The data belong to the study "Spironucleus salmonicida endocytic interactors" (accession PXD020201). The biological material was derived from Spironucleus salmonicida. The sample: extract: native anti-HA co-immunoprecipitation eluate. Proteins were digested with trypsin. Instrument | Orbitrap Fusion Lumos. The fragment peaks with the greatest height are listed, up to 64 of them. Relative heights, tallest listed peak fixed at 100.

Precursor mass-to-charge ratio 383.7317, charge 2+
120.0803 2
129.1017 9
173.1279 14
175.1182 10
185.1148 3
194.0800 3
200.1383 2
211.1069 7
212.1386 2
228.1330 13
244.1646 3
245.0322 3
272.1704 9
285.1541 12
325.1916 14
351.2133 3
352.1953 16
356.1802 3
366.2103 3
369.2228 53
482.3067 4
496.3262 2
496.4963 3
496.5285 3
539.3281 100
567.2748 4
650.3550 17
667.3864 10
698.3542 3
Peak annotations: 175.12 (y(1)) | 200.14 (a(2)) | 211.11 (b(2)-NH3) | 228.13 (b(2)) | 272.17 (y(2)) | 285.15 (b(3)) | 351.21 (y(3)-H2O) | 352.20 (y(3)-NH3) | 369.22 (y(3)) | 482.31 (y(4)) | 539.33 (y(5)) | 650.36 (y(6)-NH3) | 667.39 (y(6))
Call: VQGIPPR, probability 0.99
PTMs: none | Formula: C34H59N11O9 | Calculated mass: 765.4497 Da | Explained intensity: 77% | Observed mass: 765.449 Da